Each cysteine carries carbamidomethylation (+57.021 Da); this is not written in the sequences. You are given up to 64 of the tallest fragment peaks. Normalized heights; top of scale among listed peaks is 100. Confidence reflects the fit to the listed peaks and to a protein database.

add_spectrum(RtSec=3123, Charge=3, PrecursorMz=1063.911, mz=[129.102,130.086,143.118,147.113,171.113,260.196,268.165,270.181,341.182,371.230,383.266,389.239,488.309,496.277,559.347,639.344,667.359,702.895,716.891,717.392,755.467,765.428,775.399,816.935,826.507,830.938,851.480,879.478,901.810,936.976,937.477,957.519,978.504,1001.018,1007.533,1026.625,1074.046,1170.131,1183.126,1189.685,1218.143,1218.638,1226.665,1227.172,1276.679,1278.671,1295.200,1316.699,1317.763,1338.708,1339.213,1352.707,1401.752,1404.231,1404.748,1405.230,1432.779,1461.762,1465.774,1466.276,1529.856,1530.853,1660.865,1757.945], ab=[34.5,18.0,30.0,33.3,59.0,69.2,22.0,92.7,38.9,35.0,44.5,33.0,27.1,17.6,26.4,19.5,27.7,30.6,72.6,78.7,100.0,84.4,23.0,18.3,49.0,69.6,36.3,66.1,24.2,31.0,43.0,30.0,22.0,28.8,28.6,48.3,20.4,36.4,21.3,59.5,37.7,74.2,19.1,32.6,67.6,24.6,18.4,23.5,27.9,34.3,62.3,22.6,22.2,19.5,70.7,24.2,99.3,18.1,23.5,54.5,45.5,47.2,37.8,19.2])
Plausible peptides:
1. AVVLMSHLGRPDGVPMPDKYSLAPVAVELK (secure, 99%)
Modified residues: none
Molecular formula: C144H237N37O40S2
Calculated mass: 3188.7090 Da
Explained intensity: 82%
Precursor neutral mass: 3188.711 Da
Residues the ladder does not order: A1-V2, G9-D12, S21-L22, P24-V25
Peak annotations:
- 755.467: y7
- 1432.779: b14
- 270.181: b3
- 765.428: b15²⁺
- 717.392: b14²⁺ isotope
- 1218.638: b23²⁺ isotope
- 716.891: b14²⁺
- 830.938: b16²⁺
- 260.196: y2
- 1276.679: b12
- 879.478: b17²⁺
- 1339.213: y25²⁺ isotope
- 1189.685: y11
- 171.113: b2
- 1466.276: b28²⁺ isotope
- 826.507: y8
- 1026.625: y10
- 383.266: b4
- 937.477: b18²⁺ isotope
- 341.182: int PDK
- 1660.865: b16
- 1218.143: b23²⁺
- 1170.131: y22²⁺
- 851.480: b8
- 371.230: y3-H2O
- 129.102: y1-H2O
- 1338.708: y25²⁺
- 147.113: y1
- 389.239: y3
- 1227.172: y23²⁺ isotope
- 936.976: b18²⁺
- 957.519: y18²⁺
- 143.118: a2
- 1001.018: b19²⁺
- 1317.763: y12
- 667.359: b13²⁺
- 488.309: y4
- 559.347: y5
- 1465.774: b28²⁺
- 1316.699: b13-NH3
- 268.165: int APV
- 1074.046: b20-NH3²⁺
- 1404.231: y26²⁺
- 1757.945: b17
- 1226.665: y23²⁺
- 1295.200: y24²⁺
- 130.086: y1-NH3
- 496.277: int PVAVE

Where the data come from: Sample from Homo sapiens. Cleavage enzyme: trypsin. Ions fragmented via HCD.